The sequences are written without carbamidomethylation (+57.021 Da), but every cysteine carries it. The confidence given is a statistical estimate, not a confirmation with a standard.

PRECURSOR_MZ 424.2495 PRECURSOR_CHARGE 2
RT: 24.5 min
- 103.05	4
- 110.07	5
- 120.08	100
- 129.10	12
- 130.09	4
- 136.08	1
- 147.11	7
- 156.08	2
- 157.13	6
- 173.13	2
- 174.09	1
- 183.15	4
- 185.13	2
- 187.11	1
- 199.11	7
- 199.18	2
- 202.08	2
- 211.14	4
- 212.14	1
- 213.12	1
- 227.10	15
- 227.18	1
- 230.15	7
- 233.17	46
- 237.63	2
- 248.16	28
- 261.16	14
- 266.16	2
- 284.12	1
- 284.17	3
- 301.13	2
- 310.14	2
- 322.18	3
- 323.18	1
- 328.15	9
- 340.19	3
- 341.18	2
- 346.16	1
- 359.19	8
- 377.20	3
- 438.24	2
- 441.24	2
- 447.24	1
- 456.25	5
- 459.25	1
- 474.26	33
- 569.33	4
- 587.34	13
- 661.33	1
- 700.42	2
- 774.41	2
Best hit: FLLPETK (confidence 0.99)
Molecular formula: C41H66N8O11; Calculated mass: 846.4851 Da; Matched intensity: 88%; Cleavages seen: 6 of 6; Observed mass: 846.484 Da; Stretches of unproven order: none
Assigned peaks: imm(F) = 120.08 | y1-H2O = 129.10 | y1-NH3 = 130.09 | y1 = 147.11 | LP-CO internal = 183.15 | PE-CO internal = 199.11 | LL-CO internal = 199.18 | LP internal = 211.14 | PE internal = 227.10 | LL internal = 227.18 | y2-H2O = 230.15 | a2 = 233.17 | y4++ = 237.63 | y2 = 248.16 | b2 = 261.16 | PET-H2O internal = 310.14 | LPE-H2O internal = 322.18 | PET internal = 328.15 | LPE internal = 340.19 | y3-H2O = 359.19 | y3 = 377.20 | LPET internal = 441.24 | y4-H2O = 456.25 | y4 = 474.26 | y5-H2O = 569.33 | y5 = 587.34 | y6 = 700.42

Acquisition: Species sampled: Homo sapiens. Protease: trypsin. Mass spectrometer Q Exactive, fragmentation HCD.